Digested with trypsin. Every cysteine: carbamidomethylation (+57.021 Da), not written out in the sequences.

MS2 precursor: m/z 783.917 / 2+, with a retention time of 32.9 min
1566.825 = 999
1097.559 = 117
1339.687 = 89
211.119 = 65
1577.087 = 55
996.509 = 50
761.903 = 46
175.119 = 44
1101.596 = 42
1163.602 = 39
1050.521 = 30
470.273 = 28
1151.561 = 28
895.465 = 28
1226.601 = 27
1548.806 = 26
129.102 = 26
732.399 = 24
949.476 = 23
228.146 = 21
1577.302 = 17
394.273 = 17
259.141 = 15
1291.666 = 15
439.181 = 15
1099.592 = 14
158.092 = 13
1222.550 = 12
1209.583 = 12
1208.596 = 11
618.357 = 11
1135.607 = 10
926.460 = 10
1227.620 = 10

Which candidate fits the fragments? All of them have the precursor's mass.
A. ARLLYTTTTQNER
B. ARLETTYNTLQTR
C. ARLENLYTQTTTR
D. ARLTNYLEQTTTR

Select B (ARLETTYNTLQTR). b and y ions matched: 4 for A, 14 for B, 7 for C and 5 for D.

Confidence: secure, 99%
Fragment ions: 175.12 -> y1 +R; 618.36 -> y5; 732.40 -> y6 +N; 895.47 -> y7 +Y; 996.51 -> y8 +T; 1097.56 -> y9 +T; 1226.60 -> y10 +E; 1339.69 -> y11 +L; 228.15 -> b2 +AR; 470.27 -> b4 +LE; 949.48 -> b8; 1050.52 -> b9 +T; 1163.60 -> b10 +L; 1291.67 -> b11 +Q; 158.09 -> y1-NH3; 259.14 -> y2-NH3; 1208.60 -> y10-H2O; 1209.58 -> y10-NH3; 211.12 -> b2-NH3; 1135.61 -> a10; 1566.83 -> parent